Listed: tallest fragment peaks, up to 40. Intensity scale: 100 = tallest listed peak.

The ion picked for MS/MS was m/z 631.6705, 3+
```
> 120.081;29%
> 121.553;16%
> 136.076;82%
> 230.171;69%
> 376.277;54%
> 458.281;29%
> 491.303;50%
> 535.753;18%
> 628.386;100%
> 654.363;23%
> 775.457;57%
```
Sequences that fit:
#1 [TMT6plex]-EVIGFYDSVYDK[TMT6plex] - 99%
Chemical formula: C83[13C]8H135N15[15N]2O26; Theoretical neutral mass: 1891.9973 Da; Precursor mass error: -4.0 ppm; Bond coverage: 6 of 11; Residues whose order the peaks leave open: E1-V2, I3-G4, Y6-V9
Matched peaks:
376.277	y1
491.303	y2
654.363	y3
458.281	b2
628.386	b4
775.457	b5
120.081	imm. F
136.076	imm. Y
230.171	whole tag

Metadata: The origin of the sample is Danio rerio. The sample: material: liver; time: 21 days exposure. Proteins were cut into peptides with trypsin. MS/MS acquired on Q Exactive.